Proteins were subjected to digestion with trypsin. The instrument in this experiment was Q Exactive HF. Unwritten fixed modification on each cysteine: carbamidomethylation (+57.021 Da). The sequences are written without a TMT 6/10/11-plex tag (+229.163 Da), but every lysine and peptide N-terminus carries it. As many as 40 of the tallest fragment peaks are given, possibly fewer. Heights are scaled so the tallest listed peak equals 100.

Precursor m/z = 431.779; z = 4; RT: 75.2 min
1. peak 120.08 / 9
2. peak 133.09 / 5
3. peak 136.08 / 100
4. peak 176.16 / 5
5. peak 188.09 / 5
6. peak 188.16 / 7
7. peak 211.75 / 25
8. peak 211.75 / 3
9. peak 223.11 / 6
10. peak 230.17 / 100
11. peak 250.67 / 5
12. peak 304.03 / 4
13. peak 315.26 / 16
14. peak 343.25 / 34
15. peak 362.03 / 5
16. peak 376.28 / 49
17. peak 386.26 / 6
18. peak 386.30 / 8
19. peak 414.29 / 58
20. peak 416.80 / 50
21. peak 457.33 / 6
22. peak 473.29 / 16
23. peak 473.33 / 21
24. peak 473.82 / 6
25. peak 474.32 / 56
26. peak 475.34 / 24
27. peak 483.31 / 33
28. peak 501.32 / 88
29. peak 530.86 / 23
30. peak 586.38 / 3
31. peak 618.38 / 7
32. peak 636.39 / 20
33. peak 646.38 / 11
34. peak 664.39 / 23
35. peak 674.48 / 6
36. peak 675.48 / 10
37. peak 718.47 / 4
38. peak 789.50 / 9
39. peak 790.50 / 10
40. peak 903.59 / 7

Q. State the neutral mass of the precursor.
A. Neutral mass: 1723.087 Da; formula: (m/z − 1.00728) × 4.

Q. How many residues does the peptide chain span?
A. The peptide is 9 residues long.

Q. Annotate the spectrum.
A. y1 (376.28) | y2 (475.34) | y3^2+ (416.80) | y4^2+ (474.32) | y5^2+ (530.86) | b1 (343.25) | b2 (414.29) | b3 (501.32) | b4 (664.39) | y2-18 (457.33) | b3-18 (483.31) | b4-18 (646.38) | a1 (315.26) | a2 (386.30) | a3 (473.33) | a4 (636.39) | int(DK) (473.29) | int(LDK) (586.38) | Y immonium (136.08) | intact tag (230.17)

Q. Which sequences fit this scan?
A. LASYLDKVK
Match probability: 0.99